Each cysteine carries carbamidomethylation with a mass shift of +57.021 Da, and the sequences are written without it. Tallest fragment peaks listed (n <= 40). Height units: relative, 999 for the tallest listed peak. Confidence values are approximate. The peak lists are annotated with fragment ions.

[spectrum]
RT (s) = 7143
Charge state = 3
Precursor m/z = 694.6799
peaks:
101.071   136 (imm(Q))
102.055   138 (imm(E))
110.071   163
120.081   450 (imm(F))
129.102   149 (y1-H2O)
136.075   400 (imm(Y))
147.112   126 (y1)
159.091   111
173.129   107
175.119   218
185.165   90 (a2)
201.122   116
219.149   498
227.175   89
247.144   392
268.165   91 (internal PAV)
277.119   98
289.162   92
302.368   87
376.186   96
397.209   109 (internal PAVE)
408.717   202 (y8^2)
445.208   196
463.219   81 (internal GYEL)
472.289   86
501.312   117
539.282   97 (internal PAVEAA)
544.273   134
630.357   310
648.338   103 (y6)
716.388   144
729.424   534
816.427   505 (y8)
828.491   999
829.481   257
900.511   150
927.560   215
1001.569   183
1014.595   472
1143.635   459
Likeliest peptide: LVSQDNFGYELPAVEAAMK
Chance of being right: 60%
Neutral mass: 2081.018 Da

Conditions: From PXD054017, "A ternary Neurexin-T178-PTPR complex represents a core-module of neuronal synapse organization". Species listed for the study: Mus musculus and Rattus norvegicus. Sample details: material: brain membrane fraction; treatment: none (input membranes); method: Q Exactive HF-X, HCD top25. The proteins were cleaved with trypsin. Note that fragmentation was by HCD.